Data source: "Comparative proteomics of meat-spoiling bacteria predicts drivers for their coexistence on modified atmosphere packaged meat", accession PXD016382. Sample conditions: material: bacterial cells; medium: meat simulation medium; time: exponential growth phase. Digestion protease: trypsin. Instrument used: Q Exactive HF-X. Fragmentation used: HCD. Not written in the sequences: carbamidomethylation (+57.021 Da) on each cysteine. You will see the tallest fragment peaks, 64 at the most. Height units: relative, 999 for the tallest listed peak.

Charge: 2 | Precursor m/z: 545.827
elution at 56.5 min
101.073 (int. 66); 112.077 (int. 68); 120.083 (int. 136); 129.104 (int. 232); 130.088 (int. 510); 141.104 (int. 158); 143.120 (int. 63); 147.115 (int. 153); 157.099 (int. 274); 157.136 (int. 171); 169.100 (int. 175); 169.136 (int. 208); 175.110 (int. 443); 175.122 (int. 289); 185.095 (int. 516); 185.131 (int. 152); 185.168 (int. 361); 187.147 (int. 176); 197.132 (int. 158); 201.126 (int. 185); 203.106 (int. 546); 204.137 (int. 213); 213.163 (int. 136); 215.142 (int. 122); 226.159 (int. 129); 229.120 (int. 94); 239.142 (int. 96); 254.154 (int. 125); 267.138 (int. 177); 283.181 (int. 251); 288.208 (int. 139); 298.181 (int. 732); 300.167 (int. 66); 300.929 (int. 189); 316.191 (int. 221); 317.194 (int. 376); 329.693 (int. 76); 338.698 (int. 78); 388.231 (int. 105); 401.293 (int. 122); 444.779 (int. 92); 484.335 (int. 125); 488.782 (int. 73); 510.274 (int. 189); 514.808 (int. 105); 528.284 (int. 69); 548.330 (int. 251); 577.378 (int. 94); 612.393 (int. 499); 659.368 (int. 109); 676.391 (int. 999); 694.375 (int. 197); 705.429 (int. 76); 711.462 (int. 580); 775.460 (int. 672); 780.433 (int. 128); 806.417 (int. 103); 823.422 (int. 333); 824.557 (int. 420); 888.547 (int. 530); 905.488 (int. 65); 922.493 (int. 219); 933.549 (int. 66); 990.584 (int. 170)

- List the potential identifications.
  TTLVQM[+15.9949]LLR, probability 0.99

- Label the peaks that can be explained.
  175.122 y1; 288.208 y2; 401.293 y3; 548.330 y4; 676.391 y5; 338.698 y5²⁺; 775.460 y6; 388.231 y6²⁺; 888.547 y7; 444.779 y7²⁺; 203.106 b2; 316.191 b3; 484.335 y4-CH4SO; 612.393 y5-CH4SO; 659.368 y5-NH3; 711.462 y6-CH4SO; 185.095 b2-H2O; 298.181 b3-H2O; 175.110 a2; 101.073 immonium Q

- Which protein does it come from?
  Efflux ABC transporter (ATP-binding protein) (bmrC, A0A2X0QUT4, Brochothrix thermosphacta), residues 376 to 384; it is shared, with other genes numbering 1.

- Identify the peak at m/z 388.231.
  m/z 388.231, ion y6²⁺, the last 6 residues (VQMLLR), charge 2+.